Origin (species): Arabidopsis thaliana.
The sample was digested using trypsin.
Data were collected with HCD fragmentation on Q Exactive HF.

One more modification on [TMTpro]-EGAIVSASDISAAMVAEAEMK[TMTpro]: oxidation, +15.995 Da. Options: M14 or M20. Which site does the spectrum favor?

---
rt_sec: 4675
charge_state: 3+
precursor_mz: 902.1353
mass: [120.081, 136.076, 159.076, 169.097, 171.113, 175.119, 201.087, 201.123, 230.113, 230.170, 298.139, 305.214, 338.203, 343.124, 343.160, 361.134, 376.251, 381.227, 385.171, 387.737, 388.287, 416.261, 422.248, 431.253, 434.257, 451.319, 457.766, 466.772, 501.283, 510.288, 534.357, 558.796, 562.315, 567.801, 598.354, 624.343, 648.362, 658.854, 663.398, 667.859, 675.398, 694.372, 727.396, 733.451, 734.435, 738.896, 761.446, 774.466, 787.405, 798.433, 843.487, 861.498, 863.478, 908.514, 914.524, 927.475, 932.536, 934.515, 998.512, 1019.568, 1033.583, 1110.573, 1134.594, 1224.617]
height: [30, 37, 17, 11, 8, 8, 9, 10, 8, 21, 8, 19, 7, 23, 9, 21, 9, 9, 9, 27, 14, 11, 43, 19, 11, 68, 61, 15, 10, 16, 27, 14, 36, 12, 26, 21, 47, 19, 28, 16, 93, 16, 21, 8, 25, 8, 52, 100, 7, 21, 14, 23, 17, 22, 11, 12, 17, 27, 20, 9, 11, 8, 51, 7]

So it is M20: [TMTpro]-EGAIVSASDISAAMVAEAEM[Oxidation]K[TMTpro]. Looking at y2 at 598.354, y3 at 727.396 and y4 at 798.433, the match is with M20, not with M14.

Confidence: firm
Assigned peaks: 230.113 (internal SAA), 305.214 (cleaved tag), 361.134 (internal SASD), 434.257 (b1), 451.319 (y1), 534.357 (y2-CH4SO), 562.315 (b3), 598.354 (y2), 663.398 (y3-CH4SO), 675.398 (b4), 727.396 (y3), 734.435 (y4-CH4SO), 774.466 (b5), 798.433 (y4), 843.487 (b6-H2O), 861.498 (b6), 863.478 (y5-CH4SO), 914.524 (b7-H2O), 927.475 (y5), 932.536 (b7), 934.515 (y6-CH4SO), 998.512 (y6), 1019.568 (b8), 1033.583 (y7-CH4SO), 1134.594 (b9)